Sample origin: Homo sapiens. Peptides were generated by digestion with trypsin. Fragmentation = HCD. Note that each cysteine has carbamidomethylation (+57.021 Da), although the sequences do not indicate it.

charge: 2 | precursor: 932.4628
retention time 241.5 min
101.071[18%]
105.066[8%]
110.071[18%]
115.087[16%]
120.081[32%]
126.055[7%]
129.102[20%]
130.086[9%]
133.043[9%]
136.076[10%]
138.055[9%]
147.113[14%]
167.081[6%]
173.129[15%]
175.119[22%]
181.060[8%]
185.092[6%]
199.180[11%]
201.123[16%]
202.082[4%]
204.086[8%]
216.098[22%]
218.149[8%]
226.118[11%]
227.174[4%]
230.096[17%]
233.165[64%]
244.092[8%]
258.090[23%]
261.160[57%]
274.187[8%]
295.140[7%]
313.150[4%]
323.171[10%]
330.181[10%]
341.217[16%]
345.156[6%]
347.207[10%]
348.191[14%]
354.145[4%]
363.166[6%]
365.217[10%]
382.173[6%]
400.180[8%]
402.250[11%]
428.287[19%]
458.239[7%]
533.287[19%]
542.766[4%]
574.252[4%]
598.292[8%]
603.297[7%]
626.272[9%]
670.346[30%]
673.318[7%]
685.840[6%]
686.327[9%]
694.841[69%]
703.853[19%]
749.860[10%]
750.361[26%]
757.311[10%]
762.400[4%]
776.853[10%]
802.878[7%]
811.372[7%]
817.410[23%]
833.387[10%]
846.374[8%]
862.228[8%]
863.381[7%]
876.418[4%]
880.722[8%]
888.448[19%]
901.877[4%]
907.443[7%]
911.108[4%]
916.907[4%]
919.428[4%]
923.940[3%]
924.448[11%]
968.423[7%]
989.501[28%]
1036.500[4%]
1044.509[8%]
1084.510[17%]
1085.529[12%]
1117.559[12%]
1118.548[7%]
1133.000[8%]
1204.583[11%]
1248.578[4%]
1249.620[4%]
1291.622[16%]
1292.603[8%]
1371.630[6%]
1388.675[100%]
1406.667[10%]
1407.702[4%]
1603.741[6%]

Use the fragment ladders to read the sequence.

Precursor neutral mass is 1862.911 Da (m/z 932.4628, charge state 2+).

We read the y series from the C-terminus, starting from water plus a proton (19.018):
y1 175.119: +156.101 = R
y2 274.187: +99.068 = V
y3 402.250: +128.063 = Q
y4 533.287: +131.037 = M
y5 670.346: +137.059 = H
y6 817.410: +147.064 = F
y7 888.448: +71.038 = A
y8 989.501: +101.053 = T
y9 1117.559: +128.058 = Q
y10 1204.583: +87.024 = S
y11 1291.622: +87.039 = S
y12 1388.675: +97.053 = P
From the final y ion to the full peptide (MH+): 475.24 = residues not identified by this step

b-ion ladder, read starting at the N-terminus, from a single proton (1.007):
b2 261.160: +260.153 = a gap that may be F + L/I (this step gives no order)
b3 348.191: +87.031 = S

Between the cleavages of b 348.191 and y 1388.675, by the precursor mass: 128.06 = Q

What the steps support is [260.153 Da]SQPSSQTAFHMQVR; they leave the rest open.

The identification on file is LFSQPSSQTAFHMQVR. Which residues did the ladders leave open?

260.153: LF, 260.152 by calculation
Total: 1862.910 Da calculated, 1862.911 Da from the precursor.

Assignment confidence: secure, 99%
Annotated peaks: {"imm. Q": 101.071, "imm. H": 110.071, "imm. F": 120.081, "internal PS-H2O": 167.081, "y1": 175.119, "internal PS": 185.092, "internal SQ": 216.098, "internal QP": 226.118, "a2": 233.165, "b2": 261.160, "y2": 274.187, "internal SQP-H2O": 295.140, "internal SQP": 313.150, "b3-H2O": 330.181, "internal FSQ-H2O": 345.156, "b3": 348.191, "internal FSQ": 363.166, "internal SQPS": 400.180, "y3": 402.250, "b4-H2O": 458.239, "y4": 533.287, "y5": 670.346, "y12-H2O²⁺": 685.840, "y12-NH3²⁺": 686.327, "y12²⁺": 694.841, "y13-H2O²⁺": 749.860, "y13-NH3²⁺": 750.361, "y6": 817.410, "y7": 888.448, "precursor-NH3²⁺": 923.940, "y8": 989.501, "y9": 1117.559, "y10": 1204.583, "y11": 1291.622, "y12": 1388.675}